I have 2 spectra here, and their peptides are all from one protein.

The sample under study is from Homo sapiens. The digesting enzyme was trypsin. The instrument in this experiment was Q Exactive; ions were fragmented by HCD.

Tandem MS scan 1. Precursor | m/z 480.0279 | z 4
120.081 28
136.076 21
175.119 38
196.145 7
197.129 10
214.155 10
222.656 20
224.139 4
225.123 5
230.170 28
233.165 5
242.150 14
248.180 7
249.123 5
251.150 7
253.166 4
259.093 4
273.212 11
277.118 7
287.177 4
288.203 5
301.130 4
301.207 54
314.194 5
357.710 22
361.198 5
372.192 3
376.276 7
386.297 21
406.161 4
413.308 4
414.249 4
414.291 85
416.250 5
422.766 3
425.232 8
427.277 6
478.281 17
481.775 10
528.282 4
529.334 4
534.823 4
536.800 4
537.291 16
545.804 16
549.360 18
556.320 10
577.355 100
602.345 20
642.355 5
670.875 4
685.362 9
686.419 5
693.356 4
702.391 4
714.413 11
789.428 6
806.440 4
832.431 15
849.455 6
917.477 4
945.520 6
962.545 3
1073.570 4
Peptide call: (+229.16)-AIYHLQLFEELRR
Estimated confidence: 99%
Ions assigned:
120.081 28 imm F
136.076 21 imm Y
175.119 38 y1
196.145 7 ?
197.129 10 ?
214.155 10 int(LQ-CO)
222.656 20 y3++
224.139 4 ?
225.123 5 ?
230.170 28 intact tag
233.165 5 ?
242.150 14 int(LQ)
248.180 7 ?
249.123 5 int(FE-CO)
251.150 7 int(HL)
253.166 4 ?
259.093 4 int(EE)
273.212 11 a1
277.118 7 int(FE)
287.177 4 y4++
288.203 5 ?
301.130 4 int(YH)
301.207 54 b1
314.194 5 y2-NH3
357.710 22 b4++
361.198 5 ?
372.192 3 ?
376.276 7 ?
386.297 21 a2
406.161 4 int(FEE)
413.308 4 ?
414.249 4 b5++
414.291 85 b2
416.250 5 ?
422.766 3 ?
425.232 8 y6++
427.277 6 y3-NH3
478.281 17 b6++
481.775 10 y7++
528.282 4 ?
529.334 4 ?
534.823 4 b7++
536.800 4 y8-H2O++
537.291 16 y8-NH3++
545.804 16 y8++
549.360 18 a3
556.320 10 y4-NH3
577.355 100 b3
602.345 20 y9++
642.355 5 ?
670.875 4 y10++
685.362 9 y5-NH3
686.419 5 a4
693.356 4 ?
702.391 4 y5
714.413 11 b4
789.428 6 ?
806.440 4 ?
832.431 15 y6-NH3
849.455 6 y6
917.477 4 ?
945.520 6 y7-NH3
962.545 3 y7
1073.570 4 y8-NH3

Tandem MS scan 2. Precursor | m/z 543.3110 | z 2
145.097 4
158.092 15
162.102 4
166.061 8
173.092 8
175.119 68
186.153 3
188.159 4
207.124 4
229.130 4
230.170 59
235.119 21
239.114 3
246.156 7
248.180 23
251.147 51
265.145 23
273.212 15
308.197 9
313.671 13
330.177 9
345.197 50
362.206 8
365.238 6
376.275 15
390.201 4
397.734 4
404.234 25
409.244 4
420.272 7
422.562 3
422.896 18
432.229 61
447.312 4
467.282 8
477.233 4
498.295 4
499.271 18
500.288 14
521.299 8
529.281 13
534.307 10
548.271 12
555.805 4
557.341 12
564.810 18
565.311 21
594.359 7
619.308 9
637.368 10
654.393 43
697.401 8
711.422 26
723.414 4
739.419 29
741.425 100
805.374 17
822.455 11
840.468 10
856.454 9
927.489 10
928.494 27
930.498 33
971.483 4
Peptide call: (+229.16)-DSPPITAR
Estimated confidence: 99%
Ions assigned:
145.097 4 int(TA-CO)
158.092 15 y1-NH3
162.102 4 ?
166.061 8 ?
173.092 8 int(TA)
175.119 68 y1
186.153 3 ?
188.159 4 ?
207.124 4 ?
229.130 4 y2-NH3
230.170 59 intact tag
235.119 21 ?
239.114 3 ?
246.156 7 y2
248.180 23 ?
251.147 51 ?
265.145 23 ?
273.212 15 ?
308.197 9 int(PPI)
313.671 13 ?
330.177 9 y3-NH3
345.197 50 b1
362.206 8 ?
365.238 6 ?
376.275 15 ?
390.201 4 ?
397.734 4 ?
404.234 25 a2
409.244 4 int(PPIT)
420.272 7 ?
422.562 3 ?
422.896 18 ?
432.229 61 b2
447.312 4 ?
467.282 8 ?
477.233 4 ?
498.295 4 ?
499.271 18 ?
500.288 14 ?
521.299 8 ?
529.281 13 b3
534.307 10 prec-H2O++
548.271 12 ?
555.805 4 ?
557.341 12 y5
564.810 18 ?
565.311 21 ?
594.359 7 ?
619.308 9 ?
637.368 10 y6-NH3
654.393 43 y6
697.401 8 ?
711.422 26 a5
723.414 4 y7-H2O
739.419 29 b5
741.425 100 y7
805.374 17 ?
822.455 11 b6-H2O
840.468 10 b6
856.454 9 ?
927.489 10 ?
928.494 27 ?
930.498 33 ?
971.483 4 ?

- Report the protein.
  Pyruvate kinase PKM (PKM, P14618).

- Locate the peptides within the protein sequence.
  DSPPITAR (36-43), AIYHLQLFEELRR (388-400).

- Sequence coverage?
  Of 531 residues, they cover 21 (4%).